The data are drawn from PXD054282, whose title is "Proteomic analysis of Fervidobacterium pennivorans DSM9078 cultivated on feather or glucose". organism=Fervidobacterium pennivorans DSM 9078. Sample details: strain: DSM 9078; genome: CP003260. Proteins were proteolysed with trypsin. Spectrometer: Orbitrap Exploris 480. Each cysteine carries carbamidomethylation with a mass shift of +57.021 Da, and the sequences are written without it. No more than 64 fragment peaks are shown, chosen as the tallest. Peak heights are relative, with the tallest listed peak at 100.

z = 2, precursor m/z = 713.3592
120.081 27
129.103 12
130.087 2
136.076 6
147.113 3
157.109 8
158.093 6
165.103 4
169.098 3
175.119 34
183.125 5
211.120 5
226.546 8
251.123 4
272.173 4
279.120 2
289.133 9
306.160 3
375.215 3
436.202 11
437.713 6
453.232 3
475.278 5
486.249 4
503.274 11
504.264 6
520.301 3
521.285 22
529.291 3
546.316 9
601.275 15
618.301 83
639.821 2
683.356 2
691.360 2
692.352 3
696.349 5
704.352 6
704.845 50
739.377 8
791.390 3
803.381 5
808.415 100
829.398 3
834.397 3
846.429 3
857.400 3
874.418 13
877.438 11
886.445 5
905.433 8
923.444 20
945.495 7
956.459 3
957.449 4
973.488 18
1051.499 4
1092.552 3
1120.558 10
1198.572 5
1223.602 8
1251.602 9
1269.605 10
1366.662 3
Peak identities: 175.119 is y1+ +R, 306.160 is y2+ +M, 453.232 is y3+ +F, 808.415 is y7+, 923.444 is y8+ +N[Deamidated], 1051.499 is y9+ +Q, 1198.572 is y10+ +F, 1269.605 is y11+ +A, 375.215 is b3+ +RAF, 503.274 is b4+ +Q, 618.301 is b5+ +N[Deamidated], 803.381 is b7+ +GQ, 874.418 is b8+ +A, 437.713 is b8++, 973.488 is b9+ +V, 1120.558 is b10+ +F, 1251.602 is b11+ +M, 157.109 is y1-H2O+, 158.093 is y1-NH3+, 289.133 is y2-NH3+, 436.202 is y3-NH3+, 791.390 is y7-NH3+, 211.120 is b2-NH3+, 486.249 is b4-NH3+, 601.275 is b5-NH3+, 857.400 is b8-NH3+, 956.459 is b9-NH3+, 475.278 is a4+, 846.429 is a8+, 945.495 is a9+, 1223.602 is a11+, 704.352 is precursor-H2O++, 704.845 is precursor-NH3++, 251.123 is internal FM-CO, 279.120 is internal FM, 120.081 is F immonium
Peptide matches:
#1 RAFQN[Deamidated]GQAVFMR (99%)
Modifications: deamidation on N5 | Elemental formula: C62H96N20O17S | Theoretical neutral mass: 1424.6983 Da | Mass error: +3.9 ppm | Intensity explained: 77% | Source protein: Carbohydrate ABC transporter substrate-binding protein, CUT1 family (Ferpe_0504, H9UAU9) | Protein positions: 249-260 | Residues the ladder does not order: G6-Q7